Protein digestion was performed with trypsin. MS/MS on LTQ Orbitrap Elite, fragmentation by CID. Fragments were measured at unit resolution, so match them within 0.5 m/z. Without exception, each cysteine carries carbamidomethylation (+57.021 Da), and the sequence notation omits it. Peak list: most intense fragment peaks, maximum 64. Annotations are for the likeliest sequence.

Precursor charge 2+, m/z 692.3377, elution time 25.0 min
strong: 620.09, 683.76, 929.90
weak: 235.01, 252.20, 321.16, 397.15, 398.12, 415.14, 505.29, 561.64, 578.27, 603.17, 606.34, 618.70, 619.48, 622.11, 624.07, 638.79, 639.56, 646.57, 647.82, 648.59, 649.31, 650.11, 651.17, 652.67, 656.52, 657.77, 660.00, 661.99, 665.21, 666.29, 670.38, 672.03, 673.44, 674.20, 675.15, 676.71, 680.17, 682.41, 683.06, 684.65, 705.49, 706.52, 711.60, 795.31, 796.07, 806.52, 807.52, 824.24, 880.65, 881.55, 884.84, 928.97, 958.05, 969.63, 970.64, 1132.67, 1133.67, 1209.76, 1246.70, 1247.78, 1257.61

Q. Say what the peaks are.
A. {"624.07": "y10²⁺", "1132.67": "y9", "969.63": "y8", "1133.67": "y9 13C", "806.52": "y7", "1246.70": "y10", "252.20": "b2", "397.15": "b3-H2O", "1247.78": "y10 13C", "970.64": "y8 13C", "578.27": "b4", "505.29": "y4", "807.52": "y7 13C"}

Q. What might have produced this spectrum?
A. HNYYTSISKDR
Reliability: 99%

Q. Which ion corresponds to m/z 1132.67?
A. m/z 1132.67 is labelled y9, which refers to the last 9 residues (YYTSISKDR), charge 1+.

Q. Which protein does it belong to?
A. Phosphoglycerate mutase 2 (Pgam2, O70250), residues 130 to 140.